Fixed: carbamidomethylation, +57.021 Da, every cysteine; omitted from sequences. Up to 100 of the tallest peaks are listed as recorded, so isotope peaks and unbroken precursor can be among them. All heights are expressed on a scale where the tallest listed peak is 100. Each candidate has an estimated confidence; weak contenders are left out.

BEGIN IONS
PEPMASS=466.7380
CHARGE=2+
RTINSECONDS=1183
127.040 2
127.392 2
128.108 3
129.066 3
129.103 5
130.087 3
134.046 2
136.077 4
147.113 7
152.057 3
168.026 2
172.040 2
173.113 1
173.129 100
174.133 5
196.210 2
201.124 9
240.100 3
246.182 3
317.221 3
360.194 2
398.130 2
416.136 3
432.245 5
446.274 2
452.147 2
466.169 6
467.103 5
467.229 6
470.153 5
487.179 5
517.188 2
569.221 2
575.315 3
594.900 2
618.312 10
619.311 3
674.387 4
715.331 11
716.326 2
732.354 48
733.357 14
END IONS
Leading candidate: SINGEDAVK
Posterior probability: 99%
PTMs: none
Mass error: +0.4 ppm
Intensity explained: 74%
Protein: DNA, SC111 (AO090701000579, Q2U842)
Order not fixed by the main ion series: S1-I2, G4-E5
Fragment ions: y1-H2O (129.103) | y1-NH3 (130.087) | y1 (147.113) | a2 (173.129) | a2 isotope (174.133) | b2 (201.124) | y2 (246.182) | y3 (317.221) | y4 (432.245) | y6 (618.312) | y6 isotope (619.311) | y7-NH3 (715.331) | y7 (732.354) | y7 isotope (733.357)

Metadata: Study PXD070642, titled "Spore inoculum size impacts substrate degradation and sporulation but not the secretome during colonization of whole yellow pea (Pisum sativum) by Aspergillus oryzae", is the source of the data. The study covers Lathyrus oleraceus and Aspergillus oryzae RIB40. The proteins were cleaved with trypsin. Measured on Orbitrap Exploris 480.